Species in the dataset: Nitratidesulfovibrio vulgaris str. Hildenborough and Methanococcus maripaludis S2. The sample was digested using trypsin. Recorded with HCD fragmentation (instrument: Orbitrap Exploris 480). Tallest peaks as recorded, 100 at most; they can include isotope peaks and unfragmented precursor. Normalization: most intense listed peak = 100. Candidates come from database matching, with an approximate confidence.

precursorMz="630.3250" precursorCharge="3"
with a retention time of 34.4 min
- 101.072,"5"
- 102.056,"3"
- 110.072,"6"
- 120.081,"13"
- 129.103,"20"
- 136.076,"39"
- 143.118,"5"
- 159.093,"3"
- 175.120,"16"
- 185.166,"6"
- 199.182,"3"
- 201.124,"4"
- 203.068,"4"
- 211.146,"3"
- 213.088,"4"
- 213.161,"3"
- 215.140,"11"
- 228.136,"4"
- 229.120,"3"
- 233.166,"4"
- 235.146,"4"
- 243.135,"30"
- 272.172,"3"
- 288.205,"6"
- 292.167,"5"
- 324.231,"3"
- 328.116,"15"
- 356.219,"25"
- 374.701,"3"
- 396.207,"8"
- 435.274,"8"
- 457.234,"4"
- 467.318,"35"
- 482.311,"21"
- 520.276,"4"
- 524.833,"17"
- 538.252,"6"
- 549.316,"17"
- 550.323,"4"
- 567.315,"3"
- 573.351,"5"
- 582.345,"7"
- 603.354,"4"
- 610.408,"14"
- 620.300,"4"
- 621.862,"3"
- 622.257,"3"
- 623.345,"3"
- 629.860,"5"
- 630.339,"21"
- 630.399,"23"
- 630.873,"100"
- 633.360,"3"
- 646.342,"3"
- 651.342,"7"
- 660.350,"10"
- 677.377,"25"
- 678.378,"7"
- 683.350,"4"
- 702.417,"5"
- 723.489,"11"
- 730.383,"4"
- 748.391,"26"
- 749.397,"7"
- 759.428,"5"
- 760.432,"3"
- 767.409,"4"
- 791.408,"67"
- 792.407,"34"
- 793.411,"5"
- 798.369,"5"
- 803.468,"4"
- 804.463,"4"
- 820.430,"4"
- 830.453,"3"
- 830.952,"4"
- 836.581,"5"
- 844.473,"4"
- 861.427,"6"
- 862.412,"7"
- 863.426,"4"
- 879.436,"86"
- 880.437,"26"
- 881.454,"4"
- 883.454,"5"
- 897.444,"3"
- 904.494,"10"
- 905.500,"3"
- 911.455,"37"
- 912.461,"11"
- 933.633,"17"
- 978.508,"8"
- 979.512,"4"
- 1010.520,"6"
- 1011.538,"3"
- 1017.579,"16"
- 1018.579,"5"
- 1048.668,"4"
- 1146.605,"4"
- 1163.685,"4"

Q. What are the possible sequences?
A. YKLDLDYVSDQNFLR (confidence 99%)

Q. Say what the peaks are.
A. Imm-Q (101.072), Imm-F (120.081), Imm-Y (136.076), y_1 (175.120), y_2 (288.205), b_2 (292.167), b_6 2+ (374.701), y_3 (435.274), int. LDLD (457.234), b_4 (520.276), y_4 (549.316), y_4 M+1 (550.323), b_5 (633.360), y_5-NH3 (660.350), y_5 (677.377), y_5 M+1 (678.378), b_6-H2O (730.383), b_6 (748.391), b_6 M+1 (749.397), y_7-H2O (861.427), y_7-NH3 (862.412), y_7 (879.436), y_7 M+1 (880.437), b_7 (911.455), b_7 M+1 (912.461), y_8 (978.508), y_8 M+1 (979.512), b_8 (1010.520)
Another precursor seems to contribute: IELLPQDYLR [z=2] - b_2 (243.135), b_3 (356.219), y_6 (791.408), y_7 (904.494), y_8 (1017.579)